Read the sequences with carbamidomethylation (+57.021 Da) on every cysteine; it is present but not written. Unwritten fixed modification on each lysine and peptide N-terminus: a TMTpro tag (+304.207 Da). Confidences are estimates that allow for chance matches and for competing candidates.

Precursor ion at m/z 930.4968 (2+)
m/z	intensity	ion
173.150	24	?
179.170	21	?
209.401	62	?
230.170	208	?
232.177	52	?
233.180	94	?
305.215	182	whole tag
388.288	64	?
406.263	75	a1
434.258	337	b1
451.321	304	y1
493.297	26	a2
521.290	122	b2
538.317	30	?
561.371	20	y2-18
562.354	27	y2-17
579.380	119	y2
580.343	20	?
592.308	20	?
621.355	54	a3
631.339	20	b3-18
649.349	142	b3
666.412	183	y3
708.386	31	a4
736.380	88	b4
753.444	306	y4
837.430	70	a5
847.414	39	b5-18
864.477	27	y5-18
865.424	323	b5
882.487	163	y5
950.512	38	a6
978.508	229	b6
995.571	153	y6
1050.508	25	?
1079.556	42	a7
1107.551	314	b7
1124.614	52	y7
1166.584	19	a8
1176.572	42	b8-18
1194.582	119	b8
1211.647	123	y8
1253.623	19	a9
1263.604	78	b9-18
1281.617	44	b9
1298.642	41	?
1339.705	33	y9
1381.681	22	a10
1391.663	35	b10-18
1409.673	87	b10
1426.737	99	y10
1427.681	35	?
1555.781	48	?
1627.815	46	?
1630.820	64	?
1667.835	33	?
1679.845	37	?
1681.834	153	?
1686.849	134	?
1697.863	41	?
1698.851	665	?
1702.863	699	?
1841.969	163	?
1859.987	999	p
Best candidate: ESQSELESSQK
Reliability: very high
Also possible: nothing close
Modified residues: only the fixed ones
Precursor error: +1.1 ppm
Bond coverage: 10 of 10
Neutral mass: 1858.979 Da
Peptide ends: one end was not made by the enzyme
Order taken from the database: none

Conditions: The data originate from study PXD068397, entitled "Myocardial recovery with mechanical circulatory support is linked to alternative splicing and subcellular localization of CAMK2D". Sample: Homo sapiens. The protease used was trypsin. Run on Q Exactive HF-X. The software merged each recognised isotope cluster into one peak at charge 1.